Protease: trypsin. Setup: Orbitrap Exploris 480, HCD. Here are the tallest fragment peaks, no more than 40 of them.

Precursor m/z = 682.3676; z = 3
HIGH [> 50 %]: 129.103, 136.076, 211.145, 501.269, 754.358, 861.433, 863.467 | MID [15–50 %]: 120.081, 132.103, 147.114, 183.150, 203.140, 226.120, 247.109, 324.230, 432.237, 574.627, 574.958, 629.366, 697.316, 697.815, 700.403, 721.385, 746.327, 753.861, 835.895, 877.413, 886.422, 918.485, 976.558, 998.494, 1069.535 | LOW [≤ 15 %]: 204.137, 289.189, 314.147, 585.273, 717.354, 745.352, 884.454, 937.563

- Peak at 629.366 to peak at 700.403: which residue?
  gap=71.037; residue=alanine (A); residue mass=71.037

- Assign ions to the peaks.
  immonium Y at 136.076 | y8 at 863.467 | y16²⁺ at 861.433 | y1-H2O at 129.103 | b2 at 211.145 | y5 at 501.269 | a2 at 183.150 | y7 at 700.403 | y16³⁺+i at 574.958 | b10 at 1069.535 | y16³⁺ at 574.627 | y1 at 147.114 | b9 at 998.494 | y6 at 629.366 | y9 at 976.558 | y8²⁺ at 432.237 | PQ internal at 226.120 | b3 at 324.230 | b7 at 721.385 | y3 at 289.189 | b8 at 884.454

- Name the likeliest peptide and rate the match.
  LPLPQGDYNAIYAKPDAAK (prob. 0.98)